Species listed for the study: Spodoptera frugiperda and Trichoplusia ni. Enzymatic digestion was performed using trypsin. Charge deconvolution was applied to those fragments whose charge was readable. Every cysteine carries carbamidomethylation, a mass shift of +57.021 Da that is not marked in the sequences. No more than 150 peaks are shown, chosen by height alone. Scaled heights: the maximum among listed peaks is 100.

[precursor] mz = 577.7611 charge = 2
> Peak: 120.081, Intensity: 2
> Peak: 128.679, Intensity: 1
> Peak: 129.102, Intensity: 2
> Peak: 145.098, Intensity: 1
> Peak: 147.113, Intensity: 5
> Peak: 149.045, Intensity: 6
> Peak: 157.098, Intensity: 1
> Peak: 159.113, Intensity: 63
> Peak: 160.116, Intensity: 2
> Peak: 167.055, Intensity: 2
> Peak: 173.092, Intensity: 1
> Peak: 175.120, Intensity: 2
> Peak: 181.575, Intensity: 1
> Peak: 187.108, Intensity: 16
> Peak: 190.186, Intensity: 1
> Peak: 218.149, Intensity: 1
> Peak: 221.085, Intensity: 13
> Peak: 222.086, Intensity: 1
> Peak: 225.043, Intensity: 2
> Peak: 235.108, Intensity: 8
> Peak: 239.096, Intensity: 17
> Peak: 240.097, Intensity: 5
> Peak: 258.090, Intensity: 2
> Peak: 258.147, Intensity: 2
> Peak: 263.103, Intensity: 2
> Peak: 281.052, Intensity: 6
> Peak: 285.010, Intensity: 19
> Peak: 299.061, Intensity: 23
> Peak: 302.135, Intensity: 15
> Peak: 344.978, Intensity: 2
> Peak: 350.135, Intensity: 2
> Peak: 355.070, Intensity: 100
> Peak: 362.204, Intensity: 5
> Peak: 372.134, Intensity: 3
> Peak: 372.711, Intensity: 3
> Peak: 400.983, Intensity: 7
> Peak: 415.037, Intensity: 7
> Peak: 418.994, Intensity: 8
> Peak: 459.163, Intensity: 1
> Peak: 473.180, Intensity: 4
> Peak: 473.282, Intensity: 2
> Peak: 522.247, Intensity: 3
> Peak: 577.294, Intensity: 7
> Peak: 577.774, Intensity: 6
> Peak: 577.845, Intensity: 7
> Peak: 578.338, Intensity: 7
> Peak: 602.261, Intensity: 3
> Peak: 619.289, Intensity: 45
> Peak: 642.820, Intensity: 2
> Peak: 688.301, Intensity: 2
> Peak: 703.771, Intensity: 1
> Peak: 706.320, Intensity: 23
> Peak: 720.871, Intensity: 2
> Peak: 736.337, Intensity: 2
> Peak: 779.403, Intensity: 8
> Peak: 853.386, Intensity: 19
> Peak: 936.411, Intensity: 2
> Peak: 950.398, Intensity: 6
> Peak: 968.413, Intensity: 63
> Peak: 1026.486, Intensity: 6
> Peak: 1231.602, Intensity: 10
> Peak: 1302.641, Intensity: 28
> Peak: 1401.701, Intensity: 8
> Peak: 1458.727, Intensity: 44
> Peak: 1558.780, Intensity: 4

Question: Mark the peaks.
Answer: 147.11 = y1 | 362.20 = y3 | 619.29 = y5 | 706.32 = y6 | 853.39 = y7 | 968.41 = y8 | 187.11 = b2 | 302.14 = b3 | 129.10 = y1-H2O | 602.26 = y5-NH3 | 950.40 = y8-H2O | 159.11 = a2 | 235.11 = int. FS | 258.09 = int. PC | 263.10 = int. DF | 350.14 = int. DFS | 372.13 = int. PCN | 459.16 = int. SPCN | 473.18 = int. PCNT | 120.08 = imm F | 160.12 = a2 M+1

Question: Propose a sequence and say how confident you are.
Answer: {"SVDFSPCNTK": "secure"}